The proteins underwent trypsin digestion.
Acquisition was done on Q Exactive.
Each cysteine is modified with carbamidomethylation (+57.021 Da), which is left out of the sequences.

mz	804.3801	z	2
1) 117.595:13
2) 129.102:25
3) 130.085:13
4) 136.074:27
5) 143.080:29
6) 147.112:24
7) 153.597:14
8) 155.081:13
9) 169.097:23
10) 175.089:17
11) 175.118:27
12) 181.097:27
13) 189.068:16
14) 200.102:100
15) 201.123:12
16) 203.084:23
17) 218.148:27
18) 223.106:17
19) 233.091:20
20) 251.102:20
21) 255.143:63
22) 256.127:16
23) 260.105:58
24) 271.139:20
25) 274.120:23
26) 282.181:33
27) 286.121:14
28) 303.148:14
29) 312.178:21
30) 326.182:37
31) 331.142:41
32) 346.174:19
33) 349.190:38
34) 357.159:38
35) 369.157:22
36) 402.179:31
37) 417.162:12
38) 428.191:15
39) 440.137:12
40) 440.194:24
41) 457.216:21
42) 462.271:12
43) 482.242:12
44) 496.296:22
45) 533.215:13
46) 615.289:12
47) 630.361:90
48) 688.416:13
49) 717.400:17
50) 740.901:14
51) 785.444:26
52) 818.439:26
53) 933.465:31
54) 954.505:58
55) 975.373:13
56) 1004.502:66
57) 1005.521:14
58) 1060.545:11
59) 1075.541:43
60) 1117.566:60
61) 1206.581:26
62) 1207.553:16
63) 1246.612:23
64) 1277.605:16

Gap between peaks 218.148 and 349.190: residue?
Spacing 131.042 -> methionine (M), residue mass 131.040.

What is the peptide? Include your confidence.
AAGMAMAADTSPAIMAK (99%)

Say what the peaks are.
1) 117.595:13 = unknown
2) 129.102:25 = y1-18
3) 130.085:13 = y1-17
4) 136.074:27 = unknown
5) 143.080:29 = b2
6) 147.112:24 = y1
7) 153.597:14 = unknown
8) 155.081:13 = unknown
9) 169.097:23 = unknown
10) 175.089:17 = unknown
11) 175.118:27 = unknown
12) 181.097:27 = unknown
13) 189.068:16 = unknown
14) 200.102:100 = b3
15) 201.123:12 = y2-17
16) 203.084:23 = unknown
17) 218.148:27 = y2
18) 223.106:17 = unknown
19) 233.091:20 = unknown
20) 251.102:20 = unknown
21) 255.143:63 = unknown
22) 256.127:16 = int(SPA)
23) 260.105:58 = int(AGM)
24) 271.139:20 = unknown
25) 274.120:23 = int(AMA)
26) 282.181:33 = int(PAI)
27) 286.121:14 = unknown
28) 303.148:14 = a4
29) 312.178:21 = unknown
30) 326.182:37 = unknown
31) 331.142:41 = b4
32) 346.174:19 = unknown
33) 349.190:38 = y3
34) 357.159:38 = unknown
35) 369.157:22 = unknown
36) 402.179:31 = b5
37) 417.162:12 = unknown
38) 428.191:15 = unknown
39) 440.137:12 = unknown
40) 440.194:24 = unknown
41) 457.216:21 = unknown
42) 462.271:12 = y4
43) 482.242:12 = unknown
44) 496.296:22 = unknown
45) 533.215:13 = b6
46) 615.289:12 = unknown
47) 630.361:90 = y6
48) 688.416:13 = unknown
49) 717.400:17 = y7
50) 740.901:14 = unknown
51) 785.444:26 = unknown
52) 818.439:26 = y8
53) 933.465:31 = y9
54) 954.505:58 = unknown
55) 975.373:13 = unknown
56) 1004.502:66 = y10
57) 1005.521:14 = unknown
58) 1060.545:11 = unknown
59) 1075.541:43 = y11
60) 1117.566:60 = unknown
61) 1206.581:26 = y12
62) 1207.553:16 = unknown
63) 1246.612:23 = unknown
64) 1277.605:16 = y13